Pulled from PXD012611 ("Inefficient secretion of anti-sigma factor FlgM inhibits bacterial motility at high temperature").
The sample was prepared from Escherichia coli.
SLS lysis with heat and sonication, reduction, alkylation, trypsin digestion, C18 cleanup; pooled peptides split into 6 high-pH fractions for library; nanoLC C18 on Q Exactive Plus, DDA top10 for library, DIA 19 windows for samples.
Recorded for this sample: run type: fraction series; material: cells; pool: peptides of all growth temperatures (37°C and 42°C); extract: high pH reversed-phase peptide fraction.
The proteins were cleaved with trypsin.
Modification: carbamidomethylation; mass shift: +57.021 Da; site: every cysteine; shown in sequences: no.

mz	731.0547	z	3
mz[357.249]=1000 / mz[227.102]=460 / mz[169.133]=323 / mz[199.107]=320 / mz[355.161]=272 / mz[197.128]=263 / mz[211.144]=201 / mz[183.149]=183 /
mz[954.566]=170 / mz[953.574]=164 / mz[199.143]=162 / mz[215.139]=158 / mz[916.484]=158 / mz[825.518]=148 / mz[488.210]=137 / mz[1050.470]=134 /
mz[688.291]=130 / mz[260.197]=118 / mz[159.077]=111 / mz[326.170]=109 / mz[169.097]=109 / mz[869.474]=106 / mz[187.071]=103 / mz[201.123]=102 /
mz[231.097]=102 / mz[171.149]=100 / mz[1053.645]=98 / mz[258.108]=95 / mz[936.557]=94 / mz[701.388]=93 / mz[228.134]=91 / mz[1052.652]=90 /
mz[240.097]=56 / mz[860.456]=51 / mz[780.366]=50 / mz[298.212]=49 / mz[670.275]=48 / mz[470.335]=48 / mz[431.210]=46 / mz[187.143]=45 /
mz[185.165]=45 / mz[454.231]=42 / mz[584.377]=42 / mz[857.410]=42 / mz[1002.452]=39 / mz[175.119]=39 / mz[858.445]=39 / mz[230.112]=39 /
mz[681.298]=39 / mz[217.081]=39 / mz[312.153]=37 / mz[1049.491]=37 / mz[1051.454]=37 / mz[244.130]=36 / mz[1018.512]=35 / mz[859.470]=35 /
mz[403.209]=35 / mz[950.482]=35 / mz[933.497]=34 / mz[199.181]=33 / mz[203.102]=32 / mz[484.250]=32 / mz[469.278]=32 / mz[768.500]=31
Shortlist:
- VPEQYQQEHVQGAINIPLK, probability 0.99
Mods: none | Elemental formula: C98H155N27O30 | Theoretical neutral mass: 2190.1433 Da | Precursor mass error: -0.5 ppm | Taxon: Escherichia coli | Stretches of unproven order: V1-P2, Y5-E8, A13-I14, L18-K19
Peaks accounted for:
260.197  y2
357.249  y3
470.335  y4
584.377  y5
768.500  y7
825.518  y8
953.574  y9
1052.652  y10
869.474  y15++
933.497  y16++
197.128  b2
326.170  b3
454.231  b4
1002.452  b8
936.557  y9-NH3
860.456  y15-H2O++
169.133  a2
355.161  PEQ internal